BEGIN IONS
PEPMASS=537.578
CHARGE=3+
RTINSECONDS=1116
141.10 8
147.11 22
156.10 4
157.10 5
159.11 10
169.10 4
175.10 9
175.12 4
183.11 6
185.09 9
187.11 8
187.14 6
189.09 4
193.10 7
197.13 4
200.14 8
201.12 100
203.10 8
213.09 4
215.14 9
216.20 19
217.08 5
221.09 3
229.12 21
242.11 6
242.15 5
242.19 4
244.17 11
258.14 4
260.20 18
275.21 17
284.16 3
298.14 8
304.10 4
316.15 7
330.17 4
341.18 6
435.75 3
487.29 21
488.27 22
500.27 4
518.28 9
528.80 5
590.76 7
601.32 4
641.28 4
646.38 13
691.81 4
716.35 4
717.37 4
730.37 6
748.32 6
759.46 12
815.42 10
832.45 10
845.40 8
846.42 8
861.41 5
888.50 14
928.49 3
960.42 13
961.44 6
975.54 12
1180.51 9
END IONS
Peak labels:
y1	147.11
int PD-28	185.09
y3-17^2+	187.11
int LT-28	187.14
int GY-28	193.10
int LT-18	197.13
a2	201.12
int TT	203.10
int PD	213.09
int LT	215.14
int GY	221.09
b2	229.12
y2	275.21
b3	330.17
int PDK	341.18
y4	487.29
y10^2+	590.76
y11^2+	641.28
y6	730.37
y7	845.40
y8	960.42
y10	1180.51
Call: DLTTGYDDNEPDKK
Est. probability: 0.99
Other possibilities: -
Molecular formula: C67H103N17O29
Matched intensity: 49%
Protein match: PGM2 protein (PGM2, A6QQ11)
Location: 535-548
Order not shown by the fragments: D1-L2, G5-Y6, N9-E10, P11-D12

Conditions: Taxon: Bos taurus. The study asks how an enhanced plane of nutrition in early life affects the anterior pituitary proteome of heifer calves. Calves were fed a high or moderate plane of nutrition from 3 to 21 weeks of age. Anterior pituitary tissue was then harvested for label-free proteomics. The sample: material: anterior pituitary; time: 21 weeks of age. Enzyme used for proteolysis: trypsin. Tandem mass spectra were obtained on Q Exactive HF by means of HCD fragmentation.